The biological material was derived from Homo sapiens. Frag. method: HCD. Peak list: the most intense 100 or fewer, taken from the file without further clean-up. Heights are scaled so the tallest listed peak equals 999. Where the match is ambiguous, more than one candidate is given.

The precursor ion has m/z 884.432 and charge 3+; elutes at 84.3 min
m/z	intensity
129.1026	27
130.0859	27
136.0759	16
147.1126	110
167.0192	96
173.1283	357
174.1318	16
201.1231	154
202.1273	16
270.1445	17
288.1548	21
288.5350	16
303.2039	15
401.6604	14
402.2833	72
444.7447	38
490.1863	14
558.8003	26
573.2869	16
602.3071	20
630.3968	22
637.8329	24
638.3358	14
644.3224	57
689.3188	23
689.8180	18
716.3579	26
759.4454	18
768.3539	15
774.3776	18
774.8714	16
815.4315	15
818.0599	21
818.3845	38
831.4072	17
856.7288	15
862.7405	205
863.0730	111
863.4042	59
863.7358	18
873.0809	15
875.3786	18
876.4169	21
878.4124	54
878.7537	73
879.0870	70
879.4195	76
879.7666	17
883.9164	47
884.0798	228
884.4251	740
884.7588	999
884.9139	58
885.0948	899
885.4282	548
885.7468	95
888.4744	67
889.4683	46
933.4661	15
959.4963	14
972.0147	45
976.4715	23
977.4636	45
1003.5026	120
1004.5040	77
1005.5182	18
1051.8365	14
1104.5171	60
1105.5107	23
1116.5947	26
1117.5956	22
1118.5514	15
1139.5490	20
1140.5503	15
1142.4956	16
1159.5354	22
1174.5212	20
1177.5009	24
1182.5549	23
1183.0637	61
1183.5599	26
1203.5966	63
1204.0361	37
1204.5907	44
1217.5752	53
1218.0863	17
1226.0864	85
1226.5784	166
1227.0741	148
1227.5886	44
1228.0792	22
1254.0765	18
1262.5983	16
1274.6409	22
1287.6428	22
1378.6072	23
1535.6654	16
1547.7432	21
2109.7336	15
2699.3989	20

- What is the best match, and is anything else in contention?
  #1 SLSSGSSRDVQGTDASLDEELDRVK: 99%

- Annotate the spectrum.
  129.10: y1-H2O+, 130.09: y1-NH3+, 147.11: y1+, 173.13: a2+, 174.13: a2+ isotope, 201.12: b2+, 202.13: b2+ isotope, 270.14: b3-H2O+, 288.15: b3+, 402.28: y3+, 444.74: y7++, 558.80: y9++, 602.31: y10++, 630.40: y5+, 637.83: y11++, 638.34: y11++ isotope, 689.32: b14++, 689.82: b14++ isotope, 759.45: y6+, 768.35: b16++, 774.38: y14++, 878.41: parent-H2O+++, 878.75: parent-H2O+++ isotope, 879.09: parent-H2O+++ 2nd isotope, 879.42: parent-H2O+++ 3rd isotope, 884.43: parent+++, 884.76: parent+++ isotope, 885.09: parent+++ 2nd isotope, 885.43: parent+++ 3rd isotope, 888.47: y7+, 976.47: b10+, 1003.50: y8+, 1004.50: y8+ isotope, 1104.52: b11+, 1105.51: b11+ isotope, 1116.59: y9+, 1117.60: y9+ isotope, 1182.55: y22++, 1183.06: y22++ isotope, 1183.56: y22++ 2nd isotope, 1217.58: y23-NH3++, 1218.09: y23-NH3++ isotope, 1226.09: y23++, 1226.58: y23++ isotope, 1227.07: y23++ 2nd isotope, 1262.60: b13+, 1274.64: y11+, 1535.67: b16+, 1547.74: y14+